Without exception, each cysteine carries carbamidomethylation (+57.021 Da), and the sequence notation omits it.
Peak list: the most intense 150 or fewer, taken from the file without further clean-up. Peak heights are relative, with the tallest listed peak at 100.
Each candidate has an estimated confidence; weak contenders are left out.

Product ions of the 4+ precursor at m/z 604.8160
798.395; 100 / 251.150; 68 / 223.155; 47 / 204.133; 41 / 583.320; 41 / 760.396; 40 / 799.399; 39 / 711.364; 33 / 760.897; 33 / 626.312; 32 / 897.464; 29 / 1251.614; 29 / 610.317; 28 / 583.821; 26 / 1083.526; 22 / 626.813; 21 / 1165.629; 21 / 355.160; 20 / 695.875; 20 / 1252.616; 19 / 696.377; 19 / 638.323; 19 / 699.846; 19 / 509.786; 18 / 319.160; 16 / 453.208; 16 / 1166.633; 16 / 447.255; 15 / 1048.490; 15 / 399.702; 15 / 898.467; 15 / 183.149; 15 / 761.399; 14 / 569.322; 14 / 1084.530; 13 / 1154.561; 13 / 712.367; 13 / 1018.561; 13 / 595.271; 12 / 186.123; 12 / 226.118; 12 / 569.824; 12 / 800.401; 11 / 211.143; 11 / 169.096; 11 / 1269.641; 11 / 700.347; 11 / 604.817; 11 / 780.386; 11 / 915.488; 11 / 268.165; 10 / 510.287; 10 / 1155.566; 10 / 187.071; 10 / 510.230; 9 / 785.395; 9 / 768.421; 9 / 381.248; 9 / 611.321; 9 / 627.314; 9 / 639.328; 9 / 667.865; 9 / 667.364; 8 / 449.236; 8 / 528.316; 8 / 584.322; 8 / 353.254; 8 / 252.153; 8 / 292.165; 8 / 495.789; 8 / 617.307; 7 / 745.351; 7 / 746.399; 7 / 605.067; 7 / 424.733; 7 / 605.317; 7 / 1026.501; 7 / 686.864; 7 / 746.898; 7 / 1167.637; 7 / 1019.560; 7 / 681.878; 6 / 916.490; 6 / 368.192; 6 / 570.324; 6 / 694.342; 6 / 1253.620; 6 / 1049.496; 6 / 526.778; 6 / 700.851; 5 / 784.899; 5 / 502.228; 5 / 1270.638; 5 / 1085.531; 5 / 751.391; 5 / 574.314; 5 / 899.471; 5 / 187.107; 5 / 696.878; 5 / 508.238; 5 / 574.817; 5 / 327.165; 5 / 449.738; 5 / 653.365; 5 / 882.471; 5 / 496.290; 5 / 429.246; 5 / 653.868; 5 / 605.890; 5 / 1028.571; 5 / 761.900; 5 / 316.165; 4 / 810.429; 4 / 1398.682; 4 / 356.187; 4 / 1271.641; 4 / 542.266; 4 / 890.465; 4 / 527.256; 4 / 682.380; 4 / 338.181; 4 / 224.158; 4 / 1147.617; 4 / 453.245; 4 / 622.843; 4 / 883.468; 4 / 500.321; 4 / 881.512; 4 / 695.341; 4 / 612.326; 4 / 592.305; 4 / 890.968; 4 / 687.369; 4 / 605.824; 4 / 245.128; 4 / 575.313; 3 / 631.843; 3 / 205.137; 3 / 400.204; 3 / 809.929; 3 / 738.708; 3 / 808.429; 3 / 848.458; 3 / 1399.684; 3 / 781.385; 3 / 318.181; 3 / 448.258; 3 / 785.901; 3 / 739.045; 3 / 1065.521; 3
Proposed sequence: HLSDGKPLGIFPAGEVSTYKDGK [99%]
Calculated mass: 2415.2434 Da | Error: -3.5 ppm | Source protein: Phospholipid/glycerol acyltransferase (Fjoh_0833, A5FLQ1) | Residues: 151-173 | Species: Flavobacterium johnsoniae
Matched peaks: 169.096 (internal PA); 183.149 (internal PL-CO); 186.123 (y2-H2O); 187.071 (internal GE); 187.107 (y2-NH3); 204.133 (y2); 205.137 (y2 M+1); 211.143 (internal PL); 223.155 (a2); 224.158 (a2 M+1); 226.118 (internal PAG); 245.128 (internal FP); 251.150 (b2); 252.153 (b2 M+1); 268.165 (internal PLG); 292.165 (internal YK); 316.165 (internal FPA); 318.181 (internal GIF); 319.160 (y3); 338.181 (b3); 355.160 (internal PAGE); 356.187 (y6^2); 368.192 (b7^2); 381.248 (internal PLGI); 399.702 (y7^2); 400.204 (y7^2 M+1); 424.733 (b8^2); 429.246 (y4-H2O); 447.255 (y4); 448.258 (y4 M+1); 449.236 (y8^2); 449.738 (y8^2 M+1); 453.208 (b4); 453.245 (b9^2); 508.238 (internal TYKD); 509.786 (b10^2); 510.230 (b5); 510.287 (b10^2 M+1); 528.316 (internal PLGIF); 542.266 (y10^2); 574.314 (b11-H2O^2); 574.817 (b11-H2O^2 M+1); 583.320 (b11^2); 583.821 (b11^2 M+1); 584.322 (b11^2 M+2); 592.305 (y5-H2O); 604.817 (parent^4); 605.067 (parent^4 M+1); 605.317 (parent^4 M+2); 610.317 (y5); 611.321 (y5 M+1); 612.326 (y5 M+2); 617.307 (y12-H2O^2); 622.843 (b12-H2O^2); 626.312 (y12^2); 626.813 (y12^2 M+1); 627.314 (y12^2 M+2); 631.843 (b12^2); 638.323 (b6); 639.328 (b6 M+1); 667.364 (b13^2); 667.865 (b13^2 M+1); 686.864 (b14-H2O^2); 687.369 (b14-H2O^2 M+1); 694.342 (y6-NH3); 695.341 (y6-NH3 M+1); 695.875 (b14^2); 696.377 (b14^2 M+1); 696.878 (b14^2 M+2); 699.846 (y13^2); 700.347 (y13^2 M+1); 700.851 (y13^2 M+2); 711.364 (y6); 712.367 (y6 M+1); 751.391 (b15-H2O^2); 760.396 (b15^2); 760.897 (b15^2 M+1); 761.399 (b15^2 M+2); 761.900 (b15^2 M+3); 780.386 (y7-H2O); 781.385 (y7-H2O M+1); 784.899 (y15^2); 785.395 (y15^2 M+1); 785.901 (y15^2 M+2); 798.395 (y7); 799.399 (y7 M+1); 800.401 (y7 M+2); 809.929 (b16^2); 810.429 (b16^2 M+1); 848.458 (b8); 897.464 (y8); 898.467 (y8 M+1); 899.471 (y8 M+2); 1018.561 (b10); 1019.560 (b10 M+1); 1026.501 (y9); 1065.521 (y10-H2O); 1083.526 (y10); 1084.530 (y10 M+1); 1085.531 (y10 M+2); 1147.617 (b11-H2O); 1154.561 (y11); 1155.566 (y11 M+1); 1165.629 (b11); 1166.633 (b11 M+1); 1167.637 (b11 M+2); 1251.614 (y12); 1252.616 (y12 M+1); 1253.620 (y12 M+2); 1398.682 (y13); 1399.684 (y13 M+1)

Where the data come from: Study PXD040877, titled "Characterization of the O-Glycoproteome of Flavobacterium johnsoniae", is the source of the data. The biological material was derived from Flavobacterium johnsoniae UW101. Experimental condition: strain: UW101; extract: SDS-PAGE gel bands, trypsin digest. The digestion used trypsin. Instrument of acquisition: Orbitrap Fusion Lumos.